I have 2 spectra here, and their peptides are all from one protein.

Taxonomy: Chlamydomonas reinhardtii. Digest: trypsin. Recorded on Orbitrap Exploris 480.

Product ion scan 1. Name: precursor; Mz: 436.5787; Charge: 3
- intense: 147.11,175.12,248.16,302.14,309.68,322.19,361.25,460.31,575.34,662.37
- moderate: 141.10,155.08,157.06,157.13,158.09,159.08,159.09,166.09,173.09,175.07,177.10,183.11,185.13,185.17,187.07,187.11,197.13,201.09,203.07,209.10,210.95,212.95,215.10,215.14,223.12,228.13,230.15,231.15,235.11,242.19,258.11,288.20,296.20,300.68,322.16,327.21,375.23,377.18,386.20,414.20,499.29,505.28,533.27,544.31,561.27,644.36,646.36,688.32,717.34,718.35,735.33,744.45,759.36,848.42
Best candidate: LKAEGFSDVITK (0.99)
Assigned peaks: 147.11 y1, 248.16 y2, 361.25 y3, 460.31 y4, 575.34 y5, 662.37 y6, 242.19 b2, 499.29 b5, 646.36 b6, 848.42 b8, 230.15 y2-H2O, 644.36 y6-H2O, 296.20 b3-NH3, 159.08 internal-EG-CO, 173.09 internal-AE-CO, 175.07 internal-SD-CO, 187.07 internal-EG, 187.11 internal-DV-CO, 197.13 internal-IT-H2O, 201.09 internal-AE, 203.07 internal-SD, 215.10 internal-DV, 215.14 internal-IT, 235.11 internal-FS, 258.11 internal-AEG, 302.14 internal-SDV, 386.20 internal-KAEG

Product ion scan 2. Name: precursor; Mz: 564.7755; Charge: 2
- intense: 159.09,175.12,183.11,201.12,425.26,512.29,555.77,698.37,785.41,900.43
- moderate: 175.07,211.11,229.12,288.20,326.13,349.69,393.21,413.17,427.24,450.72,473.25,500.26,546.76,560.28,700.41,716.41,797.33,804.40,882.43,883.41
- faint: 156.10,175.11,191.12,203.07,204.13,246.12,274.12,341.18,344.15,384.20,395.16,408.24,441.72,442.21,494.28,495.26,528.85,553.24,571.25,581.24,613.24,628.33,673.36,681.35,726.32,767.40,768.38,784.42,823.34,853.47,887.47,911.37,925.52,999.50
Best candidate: EVDSWSHLR (0.99)
Assigned peaks: 175.12 y1, 288.20 y2, 425.26 y3, 512.29 y4, 698.37 y5, 349.69 y5++, 785.41 y6, 393.21 y6++, 900.43 y7, 450.72 y7++, 999.50 y8, 500.26 y8++, 229.12 b2, 344.15 b3, 408.24 y3-NH3, 494.28 y4-H2O, 495.26 y4-NH3, 681.35 y5-NH3, 341.18 y5-NH3++, 767.40 y6-H2O, 768.38 y6-NH3, 384.20 y6-H2O++, 882.43 y7-H2O, 883.41 y7-NH3, 441.72 y7-H2O++, 211.11 b2-H2O, 326.13 b3-H2O, 413.17 b4-H2O, 823.34 b7-H2O, 201.12 a2, 555.77 prec-H2O++, 175.07 internal-DS-CO, 203.07 internal-DS, 246.12 internal-SW-CO, 274.12 internal-SW, 159.09 imm W

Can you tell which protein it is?
Amine oxidase domain-containing protein (CHLRE_12g560900v5, A0A2K3D5G7).

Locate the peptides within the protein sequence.
LKAEGFSDVITK (196-207), EVDSWSHLR (403-411).

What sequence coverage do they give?
21 of its 467 residues (4%).